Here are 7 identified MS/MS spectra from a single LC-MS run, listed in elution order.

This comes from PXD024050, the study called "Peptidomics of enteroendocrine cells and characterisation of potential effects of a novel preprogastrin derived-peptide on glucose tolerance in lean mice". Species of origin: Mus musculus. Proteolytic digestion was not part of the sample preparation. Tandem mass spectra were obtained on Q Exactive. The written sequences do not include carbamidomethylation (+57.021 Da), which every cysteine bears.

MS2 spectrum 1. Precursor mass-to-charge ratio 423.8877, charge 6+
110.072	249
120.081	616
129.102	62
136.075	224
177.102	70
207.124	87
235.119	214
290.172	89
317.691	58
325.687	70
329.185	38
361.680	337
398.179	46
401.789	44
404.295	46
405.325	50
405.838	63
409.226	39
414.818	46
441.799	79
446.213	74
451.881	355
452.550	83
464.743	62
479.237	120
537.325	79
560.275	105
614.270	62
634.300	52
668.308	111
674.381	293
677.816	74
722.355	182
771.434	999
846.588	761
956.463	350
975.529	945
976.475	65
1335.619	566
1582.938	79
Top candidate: ARELHDPHYFSPIGFPHKRPH (prob. 0.90)
Matched peaks: 110.07 [immonium H], 120.08 [immonium F], 136.08 [immonium Y], 235.12 [y2-H2O+], 329.19 [y5-NH3++], 361.68 [b6++], 398.18 [internal PHY], 409.23 [y3+], 451.88 [b11+++], 537.33 [y4+], 560.28 [b9++], 668.31 [b11-H2O++], 674.38 [y5+], 722.36 [b6+], 771.43 [y6+], 956.46 [b8+], 975.53 [y8+], 1335.62 [b11-H2O+]

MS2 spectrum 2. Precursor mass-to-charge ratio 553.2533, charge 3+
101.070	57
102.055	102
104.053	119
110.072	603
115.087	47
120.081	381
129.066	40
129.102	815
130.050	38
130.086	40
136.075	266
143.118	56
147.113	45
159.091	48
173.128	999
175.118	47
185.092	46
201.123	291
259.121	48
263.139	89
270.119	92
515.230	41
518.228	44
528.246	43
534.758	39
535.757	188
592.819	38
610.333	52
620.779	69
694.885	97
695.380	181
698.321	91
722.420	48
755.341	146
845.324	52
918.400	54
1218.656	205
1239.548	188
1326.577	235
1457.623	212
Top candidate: SLMSPSHYGPPSFHN (prob. 0.99)
Matched peaks: 104.05 [immonium M], 110.07 [immonium H], 120.08 [immonium F], 136.08 [immonium Y], 173.13 [a2+], 185.09 [internal SP], 201.12 [b2+], 270.12 [y2+], 698.32 [y6+], 755.34 [y7+], 918.40 [y8+], 1239.55 [y11+], 1326.58 [y12+], 1457.62 [y13+]

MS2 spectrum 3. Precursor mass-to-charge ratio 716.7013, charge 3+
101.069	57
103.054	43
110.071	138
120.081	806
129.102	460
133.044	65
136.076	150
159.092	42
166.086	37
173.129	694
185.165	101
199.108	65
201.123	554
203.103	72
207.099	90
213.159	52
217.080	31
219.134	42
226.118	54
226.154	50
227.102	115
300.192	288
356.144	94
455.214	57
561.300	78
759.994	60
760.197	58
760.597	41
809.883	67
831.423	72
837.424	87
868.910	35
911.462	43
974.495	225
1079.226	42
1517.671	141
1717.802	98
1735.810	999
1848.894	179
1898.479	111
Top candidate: TVVLPEEVSKDNPKFMDTV (prob. 0.90)
Matched peaks: 120.08 [immonium F], 173.13 [a2+], 185.17 [internal VL-CO], 199.11 [internal PE-CO], 201.12 [b2+], 213.16 [internal VL], 217.08 [internal DT], 219.13 [y2+], 226.15 [internal PK], 227.10 [internal PE], 300.19 [b3+], 356.14 [internal PEE], 455.21 [internal PEEV], 837.42 [y7+], 974.50 [y17++], 1717.80 [y15-H2O+], 1735.81 [y15+], 1848.89 [y16+]

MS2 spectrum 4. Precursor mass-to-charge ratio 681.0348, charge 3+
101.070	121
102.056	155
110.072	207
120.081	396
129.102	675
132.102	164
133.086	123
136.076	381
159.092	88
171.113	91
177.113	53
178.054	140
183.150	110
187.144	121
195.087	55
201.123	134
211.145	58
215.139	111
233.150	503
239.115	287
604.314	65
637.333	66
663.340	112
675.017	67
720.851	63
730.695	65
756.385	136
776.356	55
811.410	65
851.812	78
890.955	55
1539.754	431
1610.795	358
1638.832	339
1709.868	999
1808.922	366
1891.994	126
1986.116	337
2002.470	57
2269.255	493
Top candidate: THSEDDKDLSKIAVVAVTI (prob. 0.90)
Matched peaks: 102.06 [immonium E], 110.07 [immonium H], 132.10 [y1+], 171.11 [internal AV], 201.12 [internal LS], 215.14 [y2-H2O+], 233.15 [y2+], 239.12 [b2+], 720.85 [b13++], 811.41 [b15-NH3++], 1539.75 [b14+], 1638.83 [b15+], 1709.87 [b16+], 1808.92 [b17+], 1891.99 [b18-H2O+]

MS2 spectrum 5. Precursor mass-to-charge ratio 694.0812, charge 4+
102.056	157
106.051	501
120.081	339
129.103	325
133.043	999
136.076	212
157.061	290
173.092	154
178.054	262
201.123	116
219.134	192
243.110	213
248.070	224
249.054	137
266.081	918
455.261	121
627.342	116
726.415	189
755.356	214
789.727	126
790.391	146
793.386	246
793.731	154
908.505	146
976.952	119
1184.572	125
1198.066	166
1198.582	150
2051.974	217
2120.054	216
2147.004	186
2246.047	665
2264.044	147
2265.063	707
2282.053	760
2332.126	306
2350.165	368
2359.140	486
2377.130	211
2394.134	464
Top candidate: EASNCFTIRHFENKFAVETLICS (prob. 0.90)
Matched peaks: 102.06 [a1+], 106.05 [y1+], 120.08 [immonium F], 133.04 [immonium C(cam)], 173.09 [a2+], 248.07 [y2-H2O+], 266.08 [y2+], 976.95 [b16++], 1198.07 [b20++], 2051.97 [b17+], 2264.04 [b19-H2O+], 2265.06 [b19-NH3+], 2282.05 [b19+], 2377.13 [b20-H2O+]

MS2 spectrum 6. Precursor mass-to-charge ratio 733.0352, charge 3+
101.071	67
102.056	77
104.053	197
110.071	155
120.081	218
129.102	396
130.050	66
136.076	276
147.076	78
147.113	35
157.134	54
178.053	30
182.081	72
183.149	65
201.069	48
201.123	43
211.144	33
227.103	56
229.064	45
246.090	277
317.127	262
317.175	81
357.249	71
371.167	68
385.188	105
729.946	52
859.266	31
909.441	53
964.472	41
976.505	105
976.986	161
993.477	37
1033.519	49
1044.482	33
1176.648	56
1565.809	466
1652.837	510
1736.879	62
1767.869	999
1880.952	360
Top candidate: MNAIDSPEYTWVRYNPLK (prob. 0.90)
Matched peaks: 102.06 [immonium E], 104.05 [immonium M], 129.10 [y1-H2O+], 136.08 [immonium Y], 147.11 [y1+], 183.15 [internal PL-CO], 211.14 [internal PL], 227.10 [internal PE], 229.06 [b2-NH3+], 246.09 [b2+], 317.13 [b3+], 357.25 [y3+], 976.51 [y16++], 1033.52 [y17++], 1176.65 [y9+], 1565.81 [y12+], 1652.84 [y13+], 1767.87 [y14+], 1880.95 [y15+]

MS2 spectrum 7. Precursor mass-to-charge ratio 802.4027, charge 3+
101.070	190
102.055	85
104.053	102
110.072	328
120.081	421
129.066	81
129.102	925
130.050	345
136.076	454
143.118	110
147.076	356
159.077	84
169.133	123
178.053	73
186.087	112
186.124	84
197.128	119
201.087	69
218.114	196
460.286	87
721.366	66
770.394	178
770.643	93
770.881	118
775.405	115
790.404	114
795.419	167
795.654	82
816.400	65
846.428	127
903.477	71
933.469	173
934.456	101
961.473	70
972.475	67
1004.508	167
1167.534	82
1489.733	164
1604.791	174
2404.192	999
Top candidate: SAMKTLASLFSTYASAEADGGAKK (prob. 0.90)
Matched peaks: 102.06 [immonium E], 104.05 [immonium M], 120.08 [immonium F], 129.10 [y1-H2O+], 136.08 [immonium Y], 159.08 [b2+], 186.09 [internal GGA], 460.29 [y5+], 775.41 [y8+], 790.40 [b8+], 846.43 [y9+], 933.47 [y10+], 1004.51 [y11+]